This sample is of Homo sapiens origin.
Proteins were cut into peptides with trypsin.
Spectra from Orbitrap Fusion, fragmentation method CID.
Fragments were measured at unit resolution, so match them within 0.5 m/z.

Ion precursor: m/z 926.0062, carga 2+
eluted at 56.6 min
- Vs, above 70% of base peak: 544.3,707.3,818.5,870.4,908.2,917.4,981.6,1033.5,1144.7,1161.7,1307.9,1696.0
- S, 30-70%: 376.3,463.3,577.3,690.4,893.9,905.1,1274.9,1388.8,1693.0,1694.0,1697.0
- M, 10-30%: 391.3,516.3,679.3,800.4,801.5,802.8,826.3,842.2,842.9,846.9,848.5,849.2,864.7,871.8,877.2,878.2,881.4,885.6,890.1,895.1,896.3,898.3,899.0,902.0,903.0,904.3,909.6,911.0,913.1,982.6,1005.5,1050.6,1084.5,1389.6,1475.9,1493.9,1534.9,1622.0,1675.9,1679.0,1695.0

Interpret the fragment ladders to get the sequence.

Precursor record: m/z 926.0062 | charge 2+ | neutral mass 1849.998 Da.

The y-ion series, read from the C-terminus, with a start of 19.018 (water plus a proton):
y1 376.3: +357.3 = K(+229.16)
y2 463.3: +87.0 = S
y3 577.3: +114.0 = N
y4 690.4: +113.1 = L/I
y5 818.5: +128.1 = Q
y6 981.6: +163.1 = Y
y7 1144.7: +163.1 = Y
y8 1307.9: +163.2 = Y
y10 1534.9: +227.0 = maybe A + R, or L/I + N, or Q + V; order not shown
From the final y ion to the whole peptide (MH+): 316.1 = S with the terminal +229.16

From the N-terminus, the b series, with one proton (1.007) as its origin:
b ion 544.3: +543.3 = maybe Q + W, after taking off the terminal +229.16; order not shown
b ion 707.3: +163.0 = Y
b ion 870.4: +163.1 = Y
b ion 1033.5: +163.1 = Y
b ion 1161.7: +128.2 = Q
b ion 1274.9: +113.2 = L/I
b ion 1388.8: +113.9 = N
b ion 1475.9: +87.1 = S
Last b -> MH+ - H2O (whole peptide): 357.1 = K(+229.16)

These singly charged ions give only part of the sequence: [TMT6plex]-S<227.0>YYYQLNSK[TMT6plex]. I and L are not distinguished.

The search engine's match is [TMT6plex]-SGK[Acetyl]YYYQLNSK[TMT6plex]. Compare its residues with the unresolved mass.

The gap of 227.0 is GK[Acetyl], calculated 227.127.
The whole peptide comes to 1849.998 Da, against 1849.998 measured.

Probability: 0.99
Fragment matches: y6+ 981.6, y7+ 1144.7, b5+ 870.4, y5+ 818.5, p-H2O++ 917.4, b3+ 544.3, b4+ 707.3, y8+ 1307.9, b7+ 1161.7, b6+ 1033.5, y3+ 577.3, y4+ 690.4, b8+ 1274.9, y2+ 463.3, y1+ 376.3, b9+ 1388.8, y5-NH3+ 801.5, y10+ 1534.9, a3+ 516.3, b9+ 13C 1389.6, b10+ 1475.9, y5-H2O+ 800.4, y6+ 13C 982.6